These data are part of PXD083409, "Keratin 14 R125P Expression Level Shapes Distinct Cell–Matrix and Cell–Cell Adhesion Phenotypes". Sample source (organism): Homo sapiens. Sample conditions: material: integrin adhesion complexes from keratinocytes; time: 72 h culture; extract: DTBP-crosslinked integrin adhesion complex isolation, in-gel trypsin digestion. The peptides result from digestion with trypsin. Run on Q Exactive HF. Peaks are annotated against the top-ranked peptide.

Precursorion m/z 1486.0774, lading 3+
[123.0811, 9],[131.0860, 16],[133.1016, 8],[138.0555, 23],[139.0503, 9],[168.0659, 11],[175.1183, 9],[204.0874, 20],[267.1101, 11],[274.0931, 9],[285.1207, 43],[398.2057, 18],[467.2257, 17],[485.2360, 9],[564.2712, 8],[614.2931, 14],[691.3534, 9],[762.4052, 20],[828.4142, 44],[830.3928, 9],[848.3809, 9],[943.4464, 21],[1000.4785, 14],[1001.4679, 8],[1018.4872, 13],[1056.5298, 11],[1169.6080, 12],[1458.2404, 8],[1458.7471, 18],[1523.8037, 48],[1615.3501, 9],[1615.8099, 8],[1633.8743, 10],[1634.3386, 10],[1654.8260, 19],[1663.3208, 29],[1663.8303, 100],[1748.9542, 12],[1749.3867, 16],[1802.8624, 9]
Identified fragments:
139.0503: b2-H2O
175.1183: y1
267.1101: b3-H2O
285.1207: b3
398.2057: b4
467.2257: b5-H2O
485.2360: b5
614.2931: b6-H2O
691.3534: y5
762.4052: y13++
828.4142: y6
848.3809: b8
943.4464: y7
1000.4785: b10-H2O
1001.4679: b10-NH3
1018.4872: b10
1056.5298: y8
1169.6080: y9
1458.2404: y25++
1458.7471: y25++ M+1
1523.8037: y13
1654.8260: y29-NH3++
1663.3208: y29++
1663.8303: y29++ M+1
Top hit: [+42.0106]-GGQLSFTDLGLPPTDHLQASFGFQTFQPSGILLDHQTWTR - 40%
Neutral mass: 4455.210 Da